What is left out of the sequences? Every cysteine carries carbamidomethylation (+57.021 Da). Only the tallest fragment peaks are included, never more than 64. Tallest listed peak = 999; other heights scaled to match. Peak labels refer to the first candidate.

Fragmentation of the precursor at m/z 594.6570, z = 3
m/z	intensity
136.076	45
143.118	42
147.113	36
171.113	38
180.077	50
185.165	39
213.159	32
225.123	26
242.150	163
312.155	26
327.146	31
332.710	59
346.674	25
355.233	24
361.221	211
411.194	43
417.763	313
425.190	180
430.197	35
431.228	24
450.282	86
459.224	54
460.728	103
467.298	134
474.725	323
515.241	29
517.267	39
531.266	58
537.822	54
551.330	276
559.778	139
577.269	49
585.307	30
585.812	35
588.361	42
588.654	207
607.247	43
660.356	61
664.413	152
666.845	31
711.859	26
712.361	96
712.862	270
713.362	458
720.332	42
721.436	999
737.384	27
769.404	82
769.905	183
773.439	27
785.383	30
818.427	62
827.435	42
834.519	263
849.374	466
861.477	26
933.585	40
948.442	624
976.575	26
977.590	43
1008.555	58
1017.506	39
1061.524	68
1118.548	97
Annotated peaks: 147.113 is y1, 450.282 is y3, 551.330 is y4, 664.413 is y5, 332.710 is y5++, 721.436 is y6, 361.221 is y6++, 834.519 is y7, 417.763 is y7++, 933.585 is y8, 467.298 is y8++, 588.361 is y10++, 607.247 is b5, 720.332 is b6, 849.374 is b7, 425.190 is b7++, 948.442 is b8, 474.725 is b8++, 1061.524 is b9, 531.266 is b9++, 1118.548 is b10, 559.778 is b10++, 666.845 is b12++, 818.427 is b14++, 588.654 is parent-H2O+++, 143.118 is internal-IG-CO, 171.113 is internal-IG, 185.165 is internal-VI-CO, 213.159 is internal-VI, 136.076 is Imm-Y
Top candidate: YGRDDLEVIGLTFRK - 99%
Calculated monoisotopic mass: 1780.9472 Da | Error: +1.1 ppm | Observed mass: 1780.949 Da

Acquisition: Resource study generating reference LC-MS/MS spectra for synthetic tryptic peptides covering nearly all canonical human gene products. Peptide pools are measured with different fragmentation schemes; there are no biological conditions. Experimental condition: run type: standard. MS/MS fragmentation: HCD. These are synthetic peptides, not a digest.